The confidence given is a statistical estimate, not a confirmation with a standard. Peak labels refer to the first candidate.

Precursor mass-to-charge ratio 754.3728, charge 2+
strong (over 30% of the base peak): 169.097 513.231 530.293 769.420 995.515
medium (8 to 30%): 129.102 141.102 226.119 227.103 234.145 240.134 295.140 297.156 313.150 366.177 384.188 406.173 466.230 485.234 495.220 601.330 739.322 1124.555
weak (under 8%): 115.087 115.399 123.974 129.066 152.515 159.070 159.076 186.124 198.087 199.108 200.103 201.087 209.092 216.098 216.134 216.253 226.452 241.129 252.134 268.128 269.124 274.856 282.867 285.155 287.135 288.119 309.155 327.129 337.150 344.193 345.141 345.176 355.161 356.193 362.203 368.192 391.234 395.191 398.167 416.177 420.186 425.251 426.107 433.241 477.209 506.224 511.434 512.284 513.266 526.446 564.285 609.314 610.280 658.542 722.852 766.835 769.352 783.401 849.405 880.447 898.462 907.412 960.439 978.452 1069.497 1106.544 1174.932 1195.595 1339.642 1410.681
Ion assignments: 129.07 = internal-AG, 129.10 = y1-H2O, 141.10 = a2, 159.08 = internal-SA, 169.10 = b2, 198.09 = internal-QS-H2O, 199.11 = internal-EP-CO, 200.10 = internal-AQ, 201.09 = internal-AE, 209.09 = internal-EP-H2O, 216.10 = internal-QS, 216.13 = y2-H2O, 226.12 = b3, 227.10 = internal-EP, 234.15 = y2, 240.13 = internal-PAA, 269.12 = internal-AQS-H2O, 285.16 = a4, 287.14 = internal-AQS, 288.12 = internal-SAE, 295.14 = b4-H2O, 297.16 = internal-PAQ, 313.15 = b4, 344.19 = y3-H2O, 345.14 = internal-GSAE, 345.18 = y3-NH3, 356.19 = a5, 362.20 = y3, 366.18 = b5-H2O, 368.19 = internal-APAQ, 384.19 = b5, 395.19 = internal-PEPA, 433.24 = y4, 466.23 = internal-PEPAA, 485.23 = a6, 495.22 = b6-H2O, 512.28 = y5-H2O, 513.23 = b6, 513.27 = y5-NH3, 530.29 = y5, 601.33 = y6, 610.28 = b7, 739.32 = b8, 769.42 = y8, 880.45 = y9-H2O, 898.46 = y9, 907.41 = b10, 960.44 = b11-H2O, 978.45 = b11, 995.52 = y10, 1106.54 = y11-H2O, 1124.56 = y11, 1195.60 = y12, 1339.64 = y14, 1410.68 = y15
Proposed peptides:
  PAGSAEPEPAAPAQSK - 0.99
Mods: none; Mass error: -0.3 ppm; Bond coverage: 13 of 15; Protein match: Eukaryotic translation initiation factor 3 subunit G (EIF3G, A0A671WZM3); Residues: 152-167; Measured neutral mass: 1506.731 Da; Order not shown by the fragments: P9-A10, S15-K16

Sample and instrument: In terms of species, the sample is from Sparus aurata. Conditions of this sample: material: skin mucus; treatment: hypoxia. Enzyme: trypsin. Acquisition was done on Q Exactive.